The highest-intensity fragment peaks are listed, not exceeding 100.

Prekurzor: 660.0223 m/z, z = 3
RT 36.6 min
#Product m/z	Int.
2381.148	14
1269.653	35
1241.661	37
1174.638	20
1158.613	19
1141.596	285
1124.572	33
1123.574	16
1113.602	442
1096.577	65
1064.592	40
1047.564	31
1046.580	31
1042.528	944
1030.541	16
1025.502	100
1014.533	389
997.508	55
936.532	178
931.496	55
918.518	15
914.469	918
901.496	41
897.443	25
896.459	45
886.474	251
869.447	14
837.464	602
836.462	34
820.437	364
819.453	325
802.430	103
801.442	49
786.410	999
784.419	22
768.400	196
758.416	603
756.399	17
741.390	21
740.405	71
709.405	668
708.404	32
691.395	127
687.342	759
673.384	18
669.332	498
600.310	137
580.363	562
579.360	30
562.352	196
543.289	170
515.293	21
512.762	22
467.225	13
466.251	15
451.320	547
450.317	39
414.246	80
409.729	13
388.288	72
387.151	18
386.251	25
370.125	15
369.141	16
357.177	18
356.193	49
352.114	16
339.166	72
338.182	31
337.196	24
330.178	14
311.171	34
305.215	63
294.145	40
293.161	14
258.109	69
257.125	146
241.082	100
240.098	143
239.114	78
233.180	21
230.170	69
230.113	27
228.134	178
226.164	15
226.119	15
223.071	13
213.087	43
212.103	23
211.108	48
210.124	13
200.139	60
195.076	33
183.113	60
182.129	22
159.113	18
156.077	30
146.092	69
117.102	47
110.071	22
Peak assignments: y1+ 451.320 | y1++ 226.164 | y2+ 580.363 | y3+ 709.405 | y4+ 837.464 | y5+ 936.532 | y6+ 1064.592 | b4+ 414.246 | b5+ 543.289 | b6+ 600.310 | b7+ 687.342 | b8+ 786.410 | b9+ 914.469 | b10+ 1042.528 | b11+ 1141.596 | b12+ 1269.653 | y2-H2O+ 562.352 | y3-H2O+ 691.395 | y4-H2O+ 819.453 | y4-NH3+ 820.437 | y5-H2O+ 918.518 | y6-H2O+ 1046.580 | y6-NH3+ 1047.564 | y7-H2O+ 1174.638 | b7-H2O+ 669.332 | b8-H2O+ 768.400 | b9-H2O+ 896.459 | b9-NH3+ 897.443 | b10-NH3+ 1025.502 | b10-H2O++ 512.762 | b11-NH3+ 1124.572 | a4+ 386.251 | a5+ 515.293 | a8+ 758.416 | a9+ 886.474 | a10+ 1014.533 | a11+ 1113.602 | a12+ 1241.661 | int VQ-CO 200.139 | int VQ 228.134 | int QE-CO 230.113 | int QE-H2O 240.098 | int QQ 257.125 | int QE 258.109 | int VQE-H2O 339.166 | int VQQ 356.193 | int VQE 357.177 | int QEE-H2O 369.141 | int QEE 387.151 | cleaved tag 305.215
Best candidate: RGTVEGSVQQVQEEK[+304.2071] (0.99)
Mass error: -0.1 ppm
Matched intensity: 87%
Bond coverage: 11 of 14
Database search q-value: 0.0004
Protein match: PHD finger protein 24 (Phf24, A0A8I6GMB9)
Neutral mass: 1977.045 Da

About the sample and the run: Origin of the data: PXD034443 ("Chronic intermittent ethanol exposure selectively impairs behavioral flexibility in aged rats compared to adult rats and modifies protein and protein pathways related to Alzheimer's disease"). The analysed material came from Rattus norvegicus. Sample conditions: material: hippocampus; time: young adult (8 weeks old at start); tmt mix: ethanol gavage and water gavage rats; fraction: 4. Enzyme: trypsin. Acquired on Q Exactive HF.